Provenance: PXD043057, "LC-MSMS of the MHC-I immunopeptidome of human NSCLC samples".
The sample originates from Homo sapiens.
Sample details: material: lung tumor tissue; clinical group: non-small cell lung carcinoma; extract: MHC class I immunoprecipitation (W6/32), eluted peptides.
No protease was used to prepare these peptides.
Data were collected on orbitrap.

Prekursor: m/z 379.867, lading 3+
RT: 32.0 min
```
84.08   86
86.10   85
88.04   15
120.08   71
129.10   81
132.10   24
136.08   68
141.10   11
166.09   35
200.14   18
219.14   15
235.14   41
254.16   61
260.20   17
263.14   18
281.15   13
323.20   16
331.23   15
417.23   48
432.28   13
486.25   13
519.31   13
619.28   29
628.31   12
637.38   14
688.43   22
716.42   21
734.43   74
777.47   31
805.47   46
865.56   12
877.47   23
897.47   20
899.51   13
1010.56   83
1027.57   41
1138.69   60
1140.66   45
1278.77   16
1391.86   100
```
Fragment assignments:
y1 +L	132.10
y2 +K	260.20
y3 +A	331.23
y4 +T	432.28
y5 +S	519.31
b2 +RP	254.16
b3 +Y	417.23
b5 +SD	619.28
b4-H2O	486.25
imm K-NH3	84.08
imm L/I	86.10
imm D	88.04
imm Y	136.08
Match: RPYSDSTAKL
Certainty: 99%
Other candidates: -
Share of listed intensity explained: 34% | Cleavages seen: 7 of 9 | Protein match: Prostate tumor-overexpressed gene 1 protein (PTOV1, Q86YD1) | Order not fixed by the main ion series: R1-P2, S4-D5